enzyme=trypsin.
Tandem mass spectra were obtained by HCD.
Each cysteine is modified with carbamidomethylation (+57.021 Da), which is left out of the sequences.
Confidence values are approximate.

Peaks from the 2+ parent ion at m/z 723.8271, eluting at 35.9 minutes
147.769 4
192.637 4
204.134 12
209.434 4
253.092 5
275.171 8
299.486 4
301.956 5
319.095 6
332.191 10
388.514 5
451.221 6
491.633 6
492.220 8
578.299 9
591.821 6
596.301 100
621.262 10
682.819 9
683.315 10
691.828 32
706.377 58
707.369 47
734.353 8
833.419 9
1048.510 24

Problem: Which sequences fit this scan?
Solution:
#1 GM(ox)GHSQVIECGAGK (confidence 99%)

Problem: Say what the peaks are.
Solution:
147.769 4 n/a
192.637 4 n/a
204.134 12 y2
209.434 4 n/a
253.092 5 n/a
275.171 8 y3
299.486 4 n/a
301.956 5 n/a
319.095 6 n/a
332.191 10 y4
388.514 5 n/a
451.221 6 n/a
491.633 6 n/a
492.220 8 y5
578.299 9 n/a
591.821 6 n/a
596.301 100 n/a
621.262 10 y6
682.819 9 n/a
683.315 10 n/a
691.828 32 p-CH4SO 2+
706.377 58 n/a
707.369 47 n/a
734.353 8 y7
833.419 9 y8
1048.510 24 y10